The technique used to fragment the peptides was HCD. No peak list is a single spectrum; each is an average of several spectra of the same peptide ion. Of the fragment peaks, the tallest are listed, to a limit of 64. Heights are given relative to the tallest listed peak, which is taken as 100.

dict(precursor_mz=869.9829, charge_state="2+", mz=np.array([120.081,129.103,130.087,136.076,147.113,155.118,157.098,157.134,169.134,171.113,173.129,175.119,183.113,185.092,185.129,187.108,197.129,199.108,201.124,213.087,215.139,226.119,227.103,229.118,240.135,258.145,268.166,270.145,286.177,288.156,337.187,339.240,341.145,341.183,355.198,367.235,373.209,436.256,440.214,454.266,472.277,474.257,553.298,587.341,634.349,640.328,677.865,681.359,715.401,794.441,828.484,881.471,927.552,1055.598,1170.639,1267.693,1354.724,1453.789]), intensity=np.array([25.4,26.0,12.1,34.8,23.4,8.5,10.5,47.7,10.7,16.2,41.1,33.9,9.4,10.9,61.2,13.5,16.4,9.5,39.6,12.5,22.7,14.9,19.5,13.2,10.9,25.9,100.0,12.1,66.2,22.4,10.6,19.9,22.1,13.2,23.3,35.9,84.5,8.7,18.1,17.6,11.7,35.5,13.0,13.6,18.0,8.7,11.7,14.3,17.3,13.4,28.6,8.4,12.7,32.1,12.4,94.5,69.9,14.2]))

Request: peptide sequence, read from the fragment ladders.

The uncharged mass of the precursor at m/z 869.9829 (2+) is 1737.951 Da.

The y ladder begins at 19.018 (water plus a proton) and is read from the C-terminus:
y1 147.113: +128.095 = K
y3 373.209: +226.096 = a gap (could be E + P, in either order)
y4 474.257: +101.048 = T
y5 587.341: +113.084 = L/I
y6 715.401: +128.060 = Q
y7 828.484: +113.083 = L/I
y8 927.552: +99.068 = V
y10 1170.639: +243.087 = a gap (could be D + Q, or E + N, or G + W, in either order)
y11 1267.693: +97.054 = P
y12 1354.724: +87.031 = S
y13 1453.789: +99.065 = V
From the end of the y ladder to the whole peptide (MH+): 285.17 = an unresolved gap

b ladder, read from the N-terminal end, beginning with a proton (1.007):
b2 185.129: +184.122 = a gap (could be A + L/I, in either order)
b3 286.177: +101.048 = T
b5 472.277: +186.100 = a gap (could be S + V, in either order)

Putting the steps together: <184.122>TVSP<243.087>VLQLT<226.096>K. This is not a full sequence. Leu and Ile weigh the same, so both are written L.

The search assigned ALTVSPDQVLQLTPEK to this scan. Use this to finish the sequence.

Gap 184.122 -> AL (184.121)
Gap 243.087 -> DQ (243.086)
Gap 226.096 -> PE (226.095)
Total: 1737.951 Da calculated, 1737.951 Da from the precursor.

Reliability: 0.99
Fragment ions: 147.113 -> y1; 373.209 -> y3; 474.257 -> y4; 587.341 -> y5; 715.401 -> y6; 828.484 -> y7; 927.552 -> y8; 1170.639 -> y10; 1267.693 -> y11; 634.349 -> y11^2; 1354.724 -> y12; 677.865 -> y12^2; 1453.789 -> y13; 185.129 -> b2; 286.177 -> b3; 472.277 -> b5; 129.103 -> y1-18; 130.087 -> y1-17; 258.145 -> y2-18; 355.198 -> y3-18; 268.166 -> b3-18; 367.235 -> b4-18; 454.266 -> b5-18; 157.134 -> a2; 157.098 -> int SP-28; 171.113 -> int TP-28; 173.129 -> int TV-28; 183.113 -> int TV-18; 185.092 -> int SP; 187.108 -> int VS; 197.129 -> int LT-18; 199.108 -> int TP; 201.124 -> int TV; 213.087 -> int PD; 215.139 -> int LT; 227.103 -> int PE; 270.145 -> int TVS-18; 288.156 -> int TVS; 341.145 -> int PDQ; 440.214 -> int PDQV; 553.298 -> int PDQVL; 681.359 -> int PDQVLQ